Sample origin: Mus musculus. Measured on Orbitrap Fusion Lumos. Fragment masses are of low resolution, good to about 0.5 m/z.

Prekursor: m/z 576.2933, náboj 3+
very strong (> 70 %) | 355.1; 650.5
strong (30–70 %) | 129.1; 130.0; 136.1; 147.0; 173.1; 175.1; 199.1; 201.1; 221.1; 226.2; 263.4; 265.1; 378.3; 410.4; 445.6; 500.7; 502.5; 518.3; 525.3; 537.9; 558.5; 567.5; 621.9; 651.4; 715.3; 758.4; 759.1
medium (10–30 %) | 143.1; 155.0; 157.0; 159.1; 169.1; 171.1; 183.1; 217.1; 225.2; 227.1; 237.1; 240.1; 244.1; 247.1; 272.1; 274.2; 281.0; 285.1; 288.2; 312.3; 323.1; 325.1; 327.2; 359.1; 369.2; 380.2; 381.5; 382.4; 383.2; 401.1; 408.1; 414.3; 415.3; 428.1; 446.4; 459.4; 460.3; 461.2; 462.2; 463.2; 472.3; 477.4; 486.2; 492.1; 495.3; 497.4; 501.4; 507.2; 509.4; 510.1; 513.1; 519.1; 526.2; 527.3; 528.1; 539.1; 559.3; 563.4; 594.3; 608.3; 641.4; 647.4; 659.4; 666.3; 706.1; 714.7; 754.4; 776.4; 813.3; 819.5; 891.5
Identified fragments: [(175.1, "y1+"), (428.1, "y3+"), (525.3, "y4+"), (263.4, "y4++"), (459.4, "y8++"), (201.1, "b2+"), (518.3, "b12++"), (594.3, "y5-H3PO4+"), (183.1, "b2-H2O+"), (608.3, "b7-H2O+"), (173.1, "a2+"), (410.4, "y8-H3PO4++ or y3-H2O+"), (526.2, "y4+ 13C")]
Top candidate: LSEGPAALAGPAS[+79.9663]PPRR
Probability: 0.99
Lower-ranked matches: n/a
Molecular formula: C71H120N23O25P
Theoretical neutral mass: 1725.8563 Da
Mass error: +1.0 ppm
Explained intensity: 15%
Protein match: AP-4 complex accessory subunit RUSC2 (Rusc2, Q80U22)
Neutral mass: 1725.858 Da